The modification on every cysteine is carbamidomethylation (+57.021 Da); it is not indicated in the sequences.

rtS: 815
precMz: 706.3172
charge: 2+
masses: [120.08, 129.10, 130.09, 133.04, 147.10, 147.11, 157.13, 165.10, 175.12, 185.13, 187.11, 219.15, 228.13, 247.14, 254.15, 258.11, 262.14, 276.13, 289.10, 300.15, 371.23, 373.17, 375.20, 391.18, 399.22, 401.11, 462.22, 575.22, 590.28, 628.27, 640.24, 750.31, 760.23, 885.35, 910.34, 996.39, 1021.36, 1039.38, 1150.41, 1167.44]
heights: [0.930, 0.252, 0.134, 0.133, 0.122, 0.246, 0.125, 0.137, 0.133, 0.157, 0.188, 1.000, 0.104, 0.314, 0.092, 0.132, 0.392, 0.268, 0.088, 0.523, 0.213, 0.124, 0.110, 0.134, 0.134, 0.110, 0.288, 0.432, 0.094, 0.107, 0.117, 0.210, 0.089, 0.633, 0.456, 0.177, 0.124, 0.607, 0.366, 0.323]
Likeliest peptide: LADVQPCHDNDK
Confidence in the match: high
Bond coverage: 7 of 11
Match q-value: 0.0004
From protein: Mucin-2 (Fcgbpl1, E9PVG8)
Protein positions: 2454-2465
Species: Mus musculus
Precursor neutral mass: 1410.620 Da
Cleavage: one end was not made by the enzyme
Explained peaks:
- y1-H2O, 129.10
- y1-NH3, 130.09
- imm. C(cam), 133.04
- y1, 147.11
- a2, 157.13
- b2, 185.13
- y2, 262.14
- b3, 300.15
- a4, 371.23
- b4, 399.22
- y5, 628.27
- y7, 885.35

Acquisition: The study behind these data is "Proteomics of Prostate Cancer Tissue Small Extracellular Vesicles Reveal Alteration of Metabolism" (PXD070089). The sample comes from Mus musculus. The study compares the proteome of small extracellular vesicles isolated from orthotopic prostate tumours in nude mice with those from normal prostate tissue, to find metabolic changes linked to prostate cancer. Tumours came from implanted luciferase-labelled prostate cancer cells, and tissues were harvested after four weeks. sEVs isolated by ultracentrifugation with an iodixanol cushion; urea lysis, reduction and alkylation, acetone precipitation, trypsin digestion, C18 desalting; label-free LC-MS/MS on a Q Exactive HF. Proteolysis was carried out with trypsin. Which instrument and fragmentation? Q Exactive HF and HCD.